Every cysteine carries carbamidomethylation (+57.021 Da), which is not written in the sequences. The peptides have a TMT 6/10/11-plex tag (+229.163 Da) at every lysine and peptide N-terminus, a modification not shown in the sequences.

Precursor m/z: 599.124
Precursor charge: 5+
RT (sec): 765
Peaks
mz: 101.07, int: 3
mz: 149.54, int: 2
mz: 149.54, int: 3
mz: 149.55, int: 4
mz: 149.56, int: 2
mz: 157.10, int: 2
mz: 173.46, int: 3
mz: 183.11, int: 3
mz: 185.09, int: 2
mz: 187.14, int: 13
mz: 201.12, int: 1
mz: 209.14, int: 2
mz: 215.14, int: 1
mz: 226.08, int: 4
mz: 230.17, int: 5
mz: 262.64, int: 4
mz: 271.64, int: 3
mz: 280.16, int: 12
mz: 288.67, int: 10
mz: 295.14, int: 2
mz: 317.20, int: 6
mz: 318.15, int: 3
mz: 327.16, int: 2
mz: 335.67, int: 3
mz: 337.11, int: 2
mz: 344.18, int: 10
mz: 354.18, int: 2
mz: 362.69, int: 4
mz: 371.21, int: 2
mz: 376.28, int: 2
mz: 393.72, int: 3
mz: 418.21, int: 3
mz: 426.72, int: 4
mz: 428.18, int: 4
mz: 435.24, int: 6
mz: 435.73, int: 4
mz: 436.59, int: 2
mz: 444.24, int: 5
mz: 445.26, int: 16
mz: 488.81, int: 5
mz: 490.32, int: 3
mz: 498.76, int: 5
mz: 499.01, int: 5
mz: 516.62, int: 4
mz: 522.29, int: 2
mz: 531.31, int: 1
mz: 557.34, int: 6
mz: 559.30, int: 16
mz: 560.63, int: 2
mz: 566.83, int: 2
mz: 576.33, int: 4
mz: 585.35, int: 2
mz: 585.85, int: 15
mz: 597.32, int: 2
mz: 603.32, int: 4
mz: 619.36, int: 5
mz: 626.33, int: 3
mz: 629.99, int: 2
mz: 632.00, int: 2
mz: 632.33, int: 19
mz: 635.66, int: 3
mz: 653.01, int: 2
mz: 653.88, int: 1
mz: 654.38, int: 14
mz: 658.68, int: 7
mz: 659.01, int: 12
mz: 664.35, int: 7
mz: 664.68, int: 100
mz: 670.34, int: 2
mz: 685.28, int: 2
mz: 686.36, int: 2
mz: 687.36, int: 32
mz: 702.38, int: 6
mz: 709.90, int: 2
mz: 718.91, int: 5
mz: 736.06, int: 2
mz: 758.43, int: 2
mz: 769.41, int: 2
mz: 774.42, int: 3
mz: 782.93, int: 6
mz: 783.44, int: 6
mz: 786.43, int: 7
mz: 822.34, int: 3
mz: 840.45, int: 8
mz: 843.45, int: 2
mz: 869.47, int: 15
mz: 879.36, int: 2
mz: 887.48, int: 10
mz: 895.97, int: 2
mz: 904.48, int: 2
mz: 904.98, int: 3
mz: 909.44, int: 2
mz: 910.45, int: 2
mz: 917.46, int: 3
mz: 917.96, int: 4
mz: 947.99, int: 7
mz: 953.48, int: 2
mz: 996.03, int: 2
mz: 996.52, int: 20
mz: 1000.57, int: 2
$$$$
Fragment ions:
* 101.07 = imm. Q
* 157.10 = internal PS-CO
* 183.11 = internal VT-H2O
* 185.09 = internal PS
* 187.14 = internal TI-CO
* 201.12 = internal VT
* 215.14 = internal TI
* 230.17 = tag ion
* 317.20 = b_1
* 376.28 = y_1
* 428.18 = internal PSQD
* 436.59 = y_7³⁺
* 445.26 = b_2
* 488.81 = y_4²⁺
* 490.32 = y_2
* 522.29 = y_9³⁺
* 531.31 = a_3
* 557.34 = y_5²⁺
* 559.30 = b_3
* 560.63 = y_10³⁺
* 585.85 = y_6²⁺
* 603.32 = y_11³⁺
* 619.36 = y_3
* 632.33 = y_12³⁺
* 654.38 = y_7²⁺
* 664.68 = y_13³⁺
* 670.34 = b_4-NH3
* 685.28 = internal PSQDQE
* 687.36 = b_4
* 702.38 = y_14³⁺
* 709.90 = y_8-H2O²⁺
* 718.91 = y_8²⁺
* 736.06 = y_15³⁺
* 758.43 = a_5
* 769.41 = b_5-NH3
* 774.42 = y_9-NH3²⁺
* 782.93 = y_9²⁺
* 783.44 = y_9²⁺ M+1
* 786.43 = b_5
* 840.45 = y_10²⁺
* 869.47 = b_6-H2O
* 887.48 = b_6
* 895.97 = y_11-NH3²⁺
* 904.48 = y_11²⁺
* 904.98 = y_11²⁺ M+1
* 947.99 = y_12²⁺
* 996.52 = y_13²⁺
* 1000.57 = b_7
Best candidate: SQNQVTIPSQDQEHGHKENK
Assignment confidence: firm, 99%
Other candidates: none close
Modified residues: only the fixed ones
Calculated mass: 2990.5778 Da
Cleavages seen: 19 of 19
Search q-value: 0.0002
Source protein: Semenogelin-2 (SEMG2, Q02383)
Protein positions: 446-465
Neutral mass: 2990.584 Da

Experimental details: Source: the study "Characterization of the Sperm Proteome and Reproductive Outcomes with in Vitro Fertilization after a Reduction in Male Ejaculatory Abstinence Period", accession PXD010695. Origin (species): Homo sapiens. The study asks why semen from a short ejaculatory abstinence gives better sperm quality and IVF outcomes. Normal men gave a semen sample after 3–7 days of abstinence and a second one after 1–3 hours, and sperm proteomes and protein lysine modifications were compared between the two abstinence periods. Experimental condition: material: sperm from semen; clinical group: normal. The digesting enzyme was trypsin. The peptide ions were fragmented by HCD; the mass spectrometer was Orbitrap Fusion.